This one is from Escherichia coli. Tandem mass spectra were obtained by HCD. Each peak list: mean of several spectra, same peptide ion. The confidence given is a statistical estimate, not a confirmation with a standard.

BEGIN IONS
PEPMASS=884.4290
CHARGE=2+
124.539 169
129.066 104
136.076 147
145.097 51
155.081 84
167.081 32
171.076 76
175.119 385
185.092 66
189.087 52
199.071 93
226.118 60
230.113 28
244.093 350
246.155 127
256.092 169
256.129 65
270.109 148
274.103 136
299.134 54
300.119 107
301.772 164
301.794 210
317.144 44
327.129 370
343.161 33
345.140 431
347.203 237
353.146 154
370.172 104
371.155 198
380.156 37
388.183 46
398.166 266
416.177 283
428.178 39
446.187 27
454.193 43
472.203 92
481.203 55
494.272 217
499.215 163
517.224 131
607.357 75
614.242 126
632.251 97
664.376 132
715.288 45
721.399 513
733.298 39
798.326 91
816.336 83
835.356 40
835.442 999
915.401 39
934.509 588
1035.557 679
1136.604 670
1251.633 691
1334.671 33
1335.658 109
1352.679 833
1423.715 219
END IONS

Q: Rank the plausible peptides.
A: AGDTATDTTVNGGLFTAR
Reliability: 99%

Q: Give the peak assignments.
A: 129.066 b2, 175.119 y1, 244.093 b3, 246.155 y2, 256.092 int GDT-H2O, 274.103 int GDT, 317.144 a4, 327.129 b4-H2O, 345.140 b4, 347.203 y3, 388.183 a5, 398.166 b5-H2O, 416.177 b5, 494.272 y4, 499.215 b6-H2O, 517.224 b6, 607.357 y5, 614.242 b7-H2O, 632.251 b7, 664.376 y6, 715.288 b8-H2O, 721.399 y7, 733.298 b8, 816.336 b9-H2O, 835.442 y8, 915.401 b10-H2O, 934.509 y9, 1035.557 y10, 1136.604 y11, 1251.633 y12, 1334.671 y13-H2O, 1335.658 y13-NH3, 1352.679 y13, 1423.715 y14

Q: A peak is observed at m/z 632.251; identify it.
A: m/z 632.251: b7, the first 7 residues (AGDTATD), charge 1+.